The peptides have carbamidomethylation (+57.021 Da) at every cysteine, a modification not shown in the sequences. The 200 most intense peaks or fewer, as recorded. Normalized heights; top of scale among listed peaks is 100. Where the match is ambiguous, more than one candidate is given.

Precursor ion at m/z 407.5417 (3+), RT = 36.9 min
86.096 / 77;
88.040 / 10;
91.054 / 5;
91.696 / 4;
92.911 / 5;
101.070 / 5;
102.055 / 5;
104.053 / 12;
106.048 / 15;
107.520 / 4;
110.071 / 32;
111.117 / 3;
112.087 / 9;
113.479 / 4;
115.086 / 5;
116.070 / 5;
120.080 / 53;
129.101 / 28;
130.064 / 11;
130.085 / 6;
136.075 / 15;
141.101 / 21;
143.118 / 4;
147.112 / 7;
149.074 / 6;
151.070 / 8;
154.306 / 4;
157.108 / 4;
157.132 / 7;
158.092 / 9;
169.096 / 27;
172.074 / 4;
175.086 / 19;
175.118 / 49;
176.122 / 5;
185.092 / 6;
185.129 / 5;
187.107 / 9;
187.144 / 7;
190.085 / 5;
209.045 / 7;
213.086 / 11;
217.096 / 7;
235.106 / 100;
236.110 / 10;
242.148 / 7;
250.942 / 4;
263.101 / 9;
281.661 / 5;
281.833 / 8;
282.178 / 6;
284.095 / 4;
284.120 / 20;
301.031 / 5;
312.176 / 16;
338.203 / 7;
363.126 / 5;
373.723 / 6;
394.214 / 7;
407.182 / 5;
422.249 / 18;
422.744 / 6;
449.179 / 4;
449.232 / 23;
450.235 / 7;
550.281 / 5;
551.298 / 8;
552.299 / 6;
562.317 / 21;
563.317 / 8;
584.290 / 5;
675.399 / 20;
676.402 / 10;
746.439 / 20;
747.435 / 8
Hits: {"DFDPALLHHR": "99%"}
Modified residues: none
Elemental formula: C55H81N17O15
Calculated monoisotopic mass: 1219.6098 Da
Backbone bonds with an ion: 8 of 9
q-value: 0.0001
Protein match: Arsenosugar biosynthesis radical SAM protein ArsS-like C-terminal domain-containing protein (NITMOv2_4158, A0A0K2GHU4)
Taxon: Nitrospira moscoviensis
Neutral mass: 1219.603 Da
Order not shown by the fragments: D1-F2
Peak annotations:
86.096: Imm-L/I
88.040: a1
110.071: Imm-H
112.087: Imm-R-NH3
120.080: Imm-F
141.101: internal PA-CO
157.108: y1-H2O
157.132: internal AL-CO
158.092: y1-NH3
169.096: internal PA
175.118: y1
176.122: y1 isotope
185.092: internal DP-CO
185.129: internal AL
213.086: internal DP
235.106: a2
236.110: a2 isotope
263.101: b2
281.661: y4^2
281.833: y7^3
282.178: internal PAL
284.120: internal DPA
312.176: y2
338.203: y5^2
373.723: y6^2
422.249: y7^2
449.232: y3
450.235: y3 isotope
562.317: y4
563.317: y4 isotope
675.399: y5
676.402: y5 isotope
746.439: y6

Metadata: Organism(s): Nitrospira moscoviensis. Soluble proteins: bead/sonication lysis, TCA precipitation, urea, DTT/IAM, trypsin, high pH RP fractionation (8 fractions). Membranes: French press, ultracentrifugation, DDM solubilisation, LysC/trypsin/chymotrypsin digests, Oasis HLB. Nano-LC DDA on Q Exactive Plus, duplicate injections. Sample conditions: run type: fraction series; strain: M-1; genome: NZ_CP011801.1; material: cells; medium: NOB mineral salts medium with nitrite; setting: membrane bioreactor, steady state; extract: soluble protein fraction, high pH reversed-phase fractionated; fraction: high pH fraction 4. The proteins were cleaved with trypsin.